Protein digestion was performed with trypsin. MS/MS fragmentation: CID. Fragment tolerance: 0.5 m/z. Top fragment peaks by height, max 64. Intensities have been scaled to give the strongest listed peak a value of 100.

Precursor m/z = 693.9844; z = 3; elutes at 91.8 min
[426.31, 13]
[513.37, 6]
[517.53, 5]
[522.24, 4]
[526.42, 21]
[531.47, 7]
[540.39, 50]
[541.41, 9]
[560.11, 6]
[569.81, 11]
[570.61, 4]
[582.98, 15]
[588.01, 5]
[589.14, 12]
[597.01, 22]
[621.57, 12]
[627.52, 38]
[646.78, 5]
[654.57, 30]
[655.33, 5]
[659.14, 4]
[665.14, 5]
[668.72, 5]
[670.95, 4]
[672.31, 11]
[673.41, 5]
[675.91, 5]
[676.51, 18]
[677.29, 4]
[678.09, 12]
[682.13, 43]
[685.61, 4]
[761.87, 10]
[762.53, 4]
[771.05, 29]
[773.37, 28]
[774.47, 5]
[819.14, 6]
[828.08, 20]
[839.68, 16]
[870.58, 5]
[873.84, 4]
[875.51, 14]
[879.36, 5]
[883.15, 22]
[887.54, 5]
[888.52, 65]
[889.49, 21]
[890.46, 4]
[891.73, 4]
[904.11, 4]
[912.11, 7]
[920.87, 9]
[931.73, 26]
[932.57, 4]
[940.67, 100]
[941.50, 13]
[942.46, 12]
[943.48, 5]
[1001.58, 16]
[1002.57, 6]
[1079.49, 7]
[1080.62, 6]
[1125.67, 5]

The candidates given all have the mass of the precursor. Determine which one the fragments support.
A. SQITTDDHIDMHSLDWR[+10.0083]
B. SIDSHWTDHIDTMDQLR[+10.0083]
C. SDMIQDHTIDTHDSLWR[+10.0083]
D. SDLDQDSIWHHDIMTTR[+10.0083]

Option B: SIDSHWTDHIDTMDQLR[+10.0083].

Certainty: high
Fragment matches:
426.31 y3
540.39 b9^2 or b5
569.81 y9^2
589.14 y14^3 or b15-18^3
597.01 b10^2
627.52 y10^2
654.57 b11^2
672.31 y5
673.41 y5 13C
678.09 y11^2
771.05 y12^2
773.37 y6
774.47 y6 13C
828.08 b14^2
839.68 y13^2
883.15 y14^2 or b15-18^2
888.52 y7
889.49 y7 13C
940.67 y15^2
1001.58 y8
1002.57 y8 13C
1079.49 b9
1080.62 b9 13C